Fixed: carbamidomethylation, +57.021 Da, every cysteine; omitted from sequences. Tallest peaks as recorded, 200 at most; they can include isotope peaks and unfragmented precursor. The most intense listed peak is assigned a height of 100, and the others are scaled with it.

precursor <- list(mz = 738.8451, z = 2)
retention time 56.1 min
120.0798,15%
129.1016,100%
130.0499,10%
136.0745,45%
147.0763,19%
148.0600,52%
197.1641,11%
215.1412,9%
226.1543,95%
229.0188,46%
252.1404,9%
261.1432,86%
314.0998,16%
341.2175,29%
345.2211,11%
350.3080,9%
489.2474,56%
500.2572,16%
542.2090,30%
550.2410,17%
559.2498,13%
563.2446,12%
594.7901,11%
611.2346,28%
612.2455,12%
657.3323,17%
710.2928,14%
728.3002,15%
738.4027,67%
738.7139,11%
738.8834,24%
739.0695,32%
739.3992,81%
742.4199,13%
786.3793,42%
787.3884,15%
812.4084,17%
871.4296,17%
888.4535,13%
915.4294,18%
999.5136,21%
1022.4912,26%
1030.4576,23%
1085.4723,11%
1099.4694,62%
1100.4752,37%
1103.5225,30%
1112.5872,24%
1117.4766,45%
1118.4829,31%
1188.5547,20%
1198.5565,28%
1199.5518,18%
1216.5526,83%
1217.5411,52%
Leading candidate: KCSLPAEEDSVLE [99%]
Chemical formula: C61H101N15O25S
Theoretical neutral mass: 1475.6814 Da
Explained intensity: 42%
Backbone bonds with an ion: 9 of 12
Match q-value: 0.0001
Measured neutral mass: 1475.676 Da
Order taken from the database: K1-C2, S3-L4, P5-A6
Peak assignments:
m/z 148.0600: y(1)
m/z 261.1432: y(2)
m/z 1188.5547: y(11)
m/z 489.2474: b(4)
m/z 657.3323: b(6)
m/z 786.3793: b(7)
m/z 915.4294: b(8)
m/z 1030.4576: b(9)
m/z 1117.4766: b(10)
m/z 559.2498: b(10) 2+
m/z 1216.5526: b(11)
m/z 130.0499: y(1)-H2O
m/z 1099.4694: b(10)-H2O
m/z 550.2410: b(10)-H2O 2+
m/z 1198.5565: b(11)-H2O
m/z 542.2090: PAEED internal
m/z 787.3884: b(7) isotope
m/z 1100.4752: b(10)-H2O isotope
m/z 1118.4829: b(10) isotope
m/z 1199.5518: b(11)-H2O isotope

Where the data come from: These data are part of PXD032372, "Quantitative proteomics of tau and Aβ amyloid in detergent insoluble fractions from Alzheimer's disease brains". Species of origin: Homo sapiens. Recorded for this sample: material: frontal cortex; clinical group: Alzheimer's disease. The digestion used Lys-N. MS instrument: Orbitrap Eclipse | fragmentation: HCD.